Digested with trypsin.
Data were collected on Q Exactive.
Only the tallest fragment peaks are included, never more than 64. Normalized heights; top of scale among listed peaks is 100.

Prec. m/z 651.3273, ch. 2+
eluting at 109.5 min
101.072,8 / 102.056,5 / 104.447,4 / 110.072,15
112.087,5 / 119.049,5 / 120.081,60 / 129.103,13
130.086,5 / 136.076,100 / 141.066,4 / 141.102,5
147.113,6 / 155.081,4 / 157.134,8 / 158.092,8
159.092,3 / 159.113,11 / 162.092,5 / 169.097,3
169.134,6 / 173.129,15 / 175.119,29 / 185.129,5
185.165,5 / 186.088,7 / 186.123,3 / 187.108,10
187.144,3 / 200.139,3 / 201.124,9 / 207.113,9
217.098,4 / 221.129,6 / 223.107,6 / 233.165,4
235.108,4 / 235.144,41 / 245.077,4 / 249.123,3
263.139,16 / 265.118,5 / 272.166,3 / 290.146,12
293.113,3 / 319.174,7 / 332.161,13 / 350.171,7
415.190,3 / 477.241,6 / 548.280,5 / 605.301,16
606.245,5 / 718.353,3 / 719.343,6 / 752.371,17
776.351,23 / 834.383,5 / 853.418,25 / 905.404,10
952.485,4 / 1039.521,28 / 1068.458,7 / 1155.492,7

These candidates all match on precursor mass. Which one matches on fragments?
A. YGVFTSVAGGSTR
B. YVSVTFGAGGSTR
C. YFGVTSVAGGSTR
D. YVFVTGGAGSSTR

The answer is B. Totals of matched b and y ions: 3 for A, 10 for B, 3 for C and 3 for D.

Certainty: 99%
What each peak is: 175.12 [y1 +R]; 477.24 [y5]; 548.28 [y6 +A]; 605.30 [y7 +G]; 752.37 [y8 +F]; 853.42 [y9 +T]; 952.49 [y10 +V]; 1039.52 [y11 +S]; 263.14 [b2 +YV]; 350.17 [b3 +S]; 158.09 [y1-17]; 332.16 [b3-18]; 235.14 [a2]; 159.11 [internal-VS-28]; 169.10 [internal-VS-18]; 173.13 [internal-VT-28]; 186.09 [internal-GAG]; 187.11 [internal-VS]; 201.12 [internal-VT]; 221.13 [internal-TF-28]; 249.12 [internal-TF]; 112.09 [immonium R-17]; 120.08 [immonium F]; 136.08 [immonium Y]
Probable co-eluting peptide: FSYEGLNSDDR, charge 2, m/z 651.78; its peaks: 235.11 [b2]; 290.15 [y2]; 606.25 [y5]; 776.35 [y7]; 1068.46 [y9]; 1155.49 [y10]